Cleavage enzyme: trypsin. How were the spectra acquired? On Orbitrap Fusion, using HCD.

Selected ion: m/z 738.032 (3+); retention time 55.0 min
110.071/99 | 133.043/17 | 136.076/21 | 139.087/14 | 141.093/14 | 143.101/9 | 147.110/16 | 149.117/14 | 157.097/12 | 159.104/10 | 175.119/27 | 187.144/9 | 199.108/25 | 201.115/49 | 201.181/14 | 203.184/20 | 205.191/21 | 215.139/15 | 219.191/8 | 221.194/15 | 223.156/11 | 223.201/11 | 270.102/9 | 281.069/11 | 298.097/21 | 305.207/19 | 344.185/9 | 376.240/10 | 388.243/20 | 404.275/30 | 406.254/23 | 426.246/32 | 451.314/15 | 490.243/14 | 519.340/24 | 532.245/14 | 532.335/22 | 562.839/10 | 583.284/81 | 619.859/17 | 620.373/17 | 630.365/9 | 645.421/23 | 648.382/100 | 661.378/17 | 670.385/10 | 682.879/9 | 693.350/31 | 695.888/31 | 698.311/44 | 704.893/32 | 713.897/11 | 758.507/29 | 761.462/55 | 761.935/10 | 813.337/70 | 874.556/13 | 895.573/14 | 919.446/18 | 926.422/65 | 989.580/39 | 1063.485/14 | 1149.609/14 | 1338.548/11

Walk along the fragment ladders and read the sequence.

A precursor at m/z 738.032 with charge 3+ means a neutral mass of 2211.074 Da.

y series, C-terminal residue first, counted from water plus a proton (19.018):
y1 175.119: +156.101 = R
y 583.284: +408.165 = a stretch that the mass alone does not identify
y 698.311: +115.027 = D
y 813.337: +115.026 = D
y 926.422: +113.085 = L/I
y 1063.485: +137.063 = H
y 1338.548: +275.063 = a gap, perhaps C(+57.02) + D
MH+ minus the last y ion: 873.53 = a stretch that the mass alone does not identify

The b series goes from the N-terminus, and its starting value is a proton (1.007):
b1 406.254: +405.247 = T with the terminal +304.21
b2 519.340: +113.086 = L/I
b3 648.382: +129.042 = E
b4 761.462: +113.080 = L/I
b5 874.556: +113.094 = L/I
b6 989.580: +115.024 = D
b7 1149.609: +160.029 = C(+57.02)

Partial sequence: [+304.2054]-TLELLDC[+57.0215]HLDD[408.165 Da]R. Leu and Ile weigh the same, so both are written L.

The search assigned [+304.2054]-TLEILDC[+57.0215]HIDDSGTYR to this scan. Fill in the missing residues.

408.165: SGTY, 408.164 by calculation
Peptide mass: 2211.078 Da (calculated).

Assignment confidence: 0.99
Peaks accounted for:
imm H	110.071
imm C(cam)	133.043
imm Y	136.076
y(1)	175.119
internal C[+57.0215]H-28	270.102
internal C[+57.0215]H	298.097
b(1)	406.254
b(2)	519.340
y(9)^2	532.245
y(5)	583.284
b(3)	648.382
y(6)	698.311
b(4)	761.462
y(7)	813.337
b(5)	874.556
y(8)	926.422
b(6)	989.580
y(9)	1063.485
b(7)	1149.609
y(11)	1338.548